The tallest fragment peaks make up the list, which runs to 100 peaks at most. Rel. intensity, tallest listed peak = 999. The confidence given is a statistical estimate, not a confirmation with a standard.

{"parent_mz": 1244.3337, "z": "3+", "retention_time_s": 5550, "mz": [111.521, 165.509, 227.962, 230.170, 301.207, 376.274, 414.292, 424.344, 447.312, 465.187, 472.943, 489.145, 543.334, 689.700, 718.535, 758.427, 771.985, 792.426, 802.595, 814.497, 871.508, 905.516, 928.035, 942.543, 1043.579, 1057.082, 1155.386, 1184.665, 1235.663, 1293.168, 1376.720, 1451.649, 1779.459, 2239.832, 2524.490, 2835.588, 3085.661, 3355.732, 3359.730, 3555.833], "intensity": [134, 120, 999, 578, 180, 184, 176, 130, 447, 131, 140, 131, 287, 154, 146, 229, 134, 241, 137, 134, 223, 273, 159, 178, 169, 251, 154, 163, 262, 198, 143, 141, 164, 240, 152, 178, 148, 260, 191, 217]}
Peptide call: [TMT6plex]-ALESQLAELK[TMT6plex]AQNEELEDDLQLTEDAK[TMT6plex]
Certainty: 99%
Molecular formula: C152[13C]12H271N36[15N]3O58; Calculated mass: 3729.9769 Da; Mass error: +0.6 ppm; Matched intensity: 51%; Protein's organism: Drosophila melanogaster; Observed mass: 3729.979 Da
Assignments:
ion	m/z
y1	376.274
y2	447.312
y5	792.426
y6	905.516
y10	1376.720
b1	301.207
b2	414.292
b3	543.334
b5	758.427
b6	871.508
b7	942.543
b9	1184.665
b13++	928.035
b15++	1057.082
b18++	1235.663
b19++	1293.168
b26	3355.732
whole tag	230.170

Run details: The specimen is from Drosophila melanogaster. Sample conditions: material: embryos; time: 18-24 h after egg laying; extract: anti-HA immunoprecipitation; mixed conditions: BRWD3-HA IP and Oregon-R control IP, 3 replicates each. The proteins were cleaved with trypsin. Acquisition: HCD on Orbitrap Fusion.